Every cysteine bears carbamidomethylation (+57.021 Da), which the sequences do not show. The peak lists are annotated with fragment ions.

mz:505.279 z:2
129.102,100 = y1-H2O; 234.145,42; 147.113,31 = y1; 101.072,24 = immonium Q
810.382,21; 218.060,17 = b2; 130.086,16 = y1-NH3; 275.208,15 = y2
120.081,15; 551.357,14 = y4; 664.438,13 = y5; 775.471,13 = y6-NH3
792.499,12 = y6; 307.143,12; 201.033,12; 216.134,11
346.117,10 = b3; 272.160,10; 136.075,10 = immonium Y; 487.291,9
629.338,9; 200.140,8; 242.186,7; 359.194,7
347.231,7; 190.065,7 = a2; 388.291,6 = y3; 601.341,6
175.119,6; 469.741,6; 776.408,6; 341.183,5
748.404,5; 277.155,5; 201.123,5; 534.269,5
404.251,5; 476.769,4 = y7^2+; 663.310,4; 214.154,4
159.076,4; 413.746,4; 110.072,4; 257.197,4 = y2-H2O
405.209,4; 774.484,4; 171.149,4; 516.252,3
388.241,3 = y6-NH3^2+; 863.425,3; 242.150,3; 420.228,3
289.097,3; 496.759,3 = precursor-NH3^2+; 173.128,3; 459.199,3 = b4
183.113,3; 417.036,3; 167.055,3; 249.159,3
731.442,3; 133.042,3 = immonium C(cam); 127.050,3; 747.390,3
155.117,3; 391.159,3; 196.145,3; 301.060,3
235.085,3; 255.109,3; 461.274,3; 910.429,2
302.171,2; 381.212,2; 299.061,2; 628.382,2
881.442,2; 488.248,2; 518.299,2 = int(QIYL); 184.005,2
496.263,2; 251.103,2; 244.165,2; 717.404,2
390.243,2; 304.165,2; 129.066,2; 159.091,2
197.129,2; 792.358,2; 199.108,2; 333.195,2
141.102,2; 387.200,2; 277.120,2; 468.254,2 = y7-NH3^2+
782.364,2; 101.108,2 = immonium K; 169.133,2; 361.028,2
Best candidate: GCQIYLKK
Assignment confidence: 99%
Molecular formula: C45H76N12O12S
Monoisotopic mass: 1008.5426 Da
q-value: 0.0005
Protein match: Glutamyl aminopeptidase (Enpep, P16406)
Location: 493-500
Neutral mass: 1008.543 Da
Stretches of unproven order: none
Further peaks fit a co-eluting peptide: AKFENLCK, charge 2, m/z 505.26; its peaks: b2 at 200.140; y2 at 307.143; y3 at 420.228; y4 at 534.269; y5 at 663.310; y6 at 810.382

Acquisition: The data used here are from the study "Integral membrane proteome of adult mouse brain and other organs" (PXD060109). The sample was obtained from Mus musculus. Experimental condition: genotype: wild type; material: kidney; extract: integral membrane fraction (carbonate-extracted); time: adult. The sample was digested using trypsin.